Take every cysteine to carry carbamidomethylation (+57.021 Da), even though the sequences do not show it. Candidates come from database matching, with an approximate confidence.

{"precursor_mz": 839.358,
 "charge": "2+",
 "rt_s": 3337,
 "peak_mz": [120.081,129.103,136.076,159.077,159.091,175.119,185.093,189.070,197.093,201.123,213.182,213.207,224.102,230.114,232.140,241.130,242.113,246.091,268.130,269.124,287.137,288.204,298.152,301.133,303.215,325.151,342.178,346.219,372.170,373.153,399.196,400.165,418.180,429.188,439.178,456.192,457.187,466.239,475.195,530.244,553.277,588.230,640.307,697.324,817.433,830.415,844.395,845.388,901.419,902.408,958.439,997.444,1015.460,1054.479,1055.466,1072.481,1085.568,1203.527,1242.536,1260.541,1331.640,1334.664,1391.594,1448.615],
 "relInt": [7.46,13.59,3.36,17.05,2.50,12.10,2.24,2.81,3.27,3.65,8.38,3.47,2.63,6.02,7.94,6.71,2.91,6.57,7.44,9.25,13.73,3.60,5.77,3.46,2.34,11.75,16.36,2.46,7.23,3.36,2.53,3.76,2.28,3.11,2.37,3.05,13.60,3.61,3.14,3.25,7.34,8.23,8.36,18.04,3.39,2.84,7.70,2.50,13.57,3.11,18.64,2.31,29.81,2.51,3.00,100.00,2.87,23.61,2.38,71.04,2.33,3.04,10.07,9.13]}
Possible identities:
#1 TGAGMGMGGGGFGSSSFGR, probability 0.99
Modifications: none; Formula: C68H104N22O24S2; Source protein: Coatomer subunit delta (DPMN_076445, A0A9D3YJ31); Position in protein: 159-177; Protein's organism: Dreissena polymorpha; Order not fixed by the main ion series: T1-G2, S16-F17
Annotated peaks: 120.081 Imm-F, 159.077 b2, 175.119 y1, 189.070 int. GM, 230.114 b3, 232.140 y2, 246.091 int. GMG, 269.124 b4-H2O, 287.137 b4, 400.165 b5-H2O, 418.180 b5, 457.187 b6-H2O, 466.239 y4, 475.195 b6, 553.277 y5, 588.230 b7-H2O, 640.307 y6, 697.324 y7, 844.395 y8, 901.419 y9, 958.439 y10, 997.444 y11-H2O, 1015.460 y11, 1054.479 y12-H2O, 1055.466 y12-NH3, 1072.481 y12, 1203.527 y13, 1242.536 y14-H2O, 1260.541 y14, 1391.594 y15, 1448.615 y16

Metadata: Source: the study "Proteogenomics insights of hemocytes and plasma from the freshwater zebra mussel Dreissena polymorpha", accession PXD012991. The sample originates from Dreissena polymorpha. Peptides were produced with trypsin as the protease. Acquired on Q Exactive.